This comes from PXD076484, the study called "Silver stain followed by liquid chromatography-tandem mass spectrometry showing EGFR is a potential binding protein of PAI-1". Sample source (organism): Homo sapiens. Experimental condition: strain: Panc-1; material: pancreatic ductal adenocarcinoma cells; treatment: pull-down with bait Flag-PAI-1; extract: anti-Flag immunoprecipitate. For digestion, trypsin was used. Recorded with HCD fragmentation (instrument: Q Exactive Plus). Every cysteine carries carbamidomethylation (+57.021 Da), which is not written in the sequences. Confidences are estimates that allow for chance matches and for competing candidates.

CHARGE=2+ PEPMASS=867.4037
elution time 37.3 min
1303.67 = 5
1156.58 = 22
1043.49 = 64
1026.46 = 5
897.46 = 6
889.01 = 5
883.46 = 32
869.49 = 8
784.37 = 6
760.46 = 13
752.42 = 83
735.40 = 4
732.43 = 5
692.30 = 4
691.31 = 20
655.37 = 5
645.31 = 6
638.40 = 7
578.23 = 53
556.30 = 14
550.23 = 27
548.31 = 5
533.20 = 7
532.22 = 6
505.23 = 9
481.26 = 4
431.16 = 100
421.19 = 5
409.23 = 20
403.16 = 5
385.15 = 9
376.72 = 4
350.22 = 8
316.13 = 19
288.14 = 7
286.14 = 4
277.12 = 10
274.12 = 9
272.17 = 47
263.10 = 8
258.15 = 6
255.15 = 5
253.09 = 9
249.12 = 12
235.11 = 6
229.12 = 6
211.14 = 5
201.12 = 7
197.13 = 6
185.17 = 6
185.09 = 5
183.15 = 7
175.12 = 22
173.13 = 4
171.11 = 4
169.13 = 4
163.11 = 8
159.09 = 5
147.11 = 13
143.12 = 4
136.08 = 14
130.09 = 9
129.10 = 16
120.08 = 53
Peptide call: [-17.0265]-QGFDFLCMPVFHPR [very high]
Chemical formula: C81H112N20O19S2
Calculated monoisotopic mass: 1732.7854 Da
Matched intensity: 71%
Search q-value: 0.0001
Source protein: Protein arginine N-methyltransferase 5 (PRMT5, O14744)
Residues: 36-49
Residues whose order the peaks leave open: Q1-F3
Peak annotations: {"immonium F": 120.08, "internal PV-CO": 169.13, "y1": 175.12, "internal PV": 197.13, "internal FD-CO": 235.11, "y2-NH3": 255.15, "internal FD": 263.10, "y2": 272.17, "internal LC": 274.12, "a3": 288.14, "b3": 316.13, "a4": 403.16, "y3": 409.23, "internal FLC": 421.19, "b4": 431.16, "internal PVFH": 481.26, "a5": 550.23, "y4": 556.30, "b5": 578.23, "y5": 655.37, "b6": 691.31, "y6-NH3": 735.40, "y6": 752.42, "y7": 883.46, "y8-NH3": 1026.46, "y8": 1043.49, "y9": 1156.58}